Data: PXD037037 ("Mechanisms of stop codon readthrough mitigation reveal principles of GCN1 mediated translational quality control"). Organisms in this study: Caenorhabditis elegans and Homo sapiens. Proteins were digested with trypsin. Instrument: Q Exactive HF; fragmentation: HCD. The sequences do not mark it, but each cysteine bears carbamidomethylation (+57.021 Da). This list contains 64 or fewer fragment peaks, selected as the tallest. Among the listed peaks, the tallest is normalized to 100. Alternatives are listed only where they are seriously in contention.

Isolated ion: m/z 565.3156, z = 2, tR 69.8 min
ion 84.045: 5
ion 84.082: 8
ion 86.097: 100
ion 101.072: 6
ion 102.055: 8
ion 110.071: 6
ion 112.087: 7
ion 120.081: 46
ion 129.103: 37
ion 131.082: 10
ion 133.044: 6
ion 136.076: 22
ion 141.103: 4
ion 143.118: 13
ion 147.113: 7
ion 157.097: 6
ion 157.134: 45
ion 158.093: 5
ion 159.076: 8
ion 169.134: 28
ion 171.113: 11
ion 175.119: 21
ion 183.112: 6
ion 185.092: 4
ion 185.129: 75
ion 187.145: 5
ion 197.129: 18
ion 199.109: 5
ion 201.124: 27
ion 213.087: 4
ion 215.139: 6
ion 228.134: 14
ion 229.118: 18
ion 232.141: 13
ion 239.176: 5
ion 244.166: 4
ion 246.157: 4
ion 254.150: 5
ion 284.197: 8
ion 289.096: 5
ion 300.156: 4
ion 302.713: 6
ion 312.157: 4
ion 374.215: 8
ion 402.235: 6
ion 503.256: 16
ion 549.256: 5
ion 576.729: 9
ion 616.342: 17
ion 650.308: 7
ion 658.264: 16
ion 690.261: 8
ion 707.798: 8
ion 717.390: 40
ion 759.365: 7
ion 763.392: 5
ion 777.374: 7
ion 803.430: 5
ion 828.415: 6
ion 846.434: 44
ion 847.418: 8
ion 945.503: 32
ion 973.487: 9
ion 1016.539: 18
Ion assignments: [(175.119, "y(1)+ +R"), (246.157, "y(2)+ +A"), (374.215, "y(3)+ +Q"), (503.256, "y(4)+ +E"), (616.342, "y(5)+ +I"), (717.390, "y(6)+ +T"), (846.434, "y(7)+ +E"), (945.503, "y(8)+ +V"), (1016.539, "y(9)+ +A"), (185.129, "b(2)+ +IA"), (284.197, "b(3)+ +V"), (158.093, "y(1)-NH3+"), (828.415, "y(7)-H2O+"), (157.134, "a(2)+"), (143.118, "internal AV-CO"), (171.113, "internal AV"), (187.145, "internal TI-CO"), (197.129, "internal TI-H2O"), (201.124, "internal VE-CO"), (215.139, "internal TI"), (229.118, "internal VE"), (300.156, "internal AVE"), (84.045, "Imm-E-H2O"), (86.097, "Imm-L/I"), (101.072, "Imm-Q"), (102.055, "Imm-E"), (112.087, "Imm-R-NH3")]
Interpretation: IAVETIEQAR - 99%
PTMs: none | Molecular formula: C48H84N14O17 | Precursor mass error: +2.4 ppm | Share of listed intensity explained: 61% | Bonds covered: 9 of 9 | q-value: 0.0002 | Protein: 26S proteasome non-ATPase regulatory subunit 3 (rpn-3, Q04908) | Location: 474-483 | Neutral mass: 1128.617 Da | Residues whose order the peaks leave open: none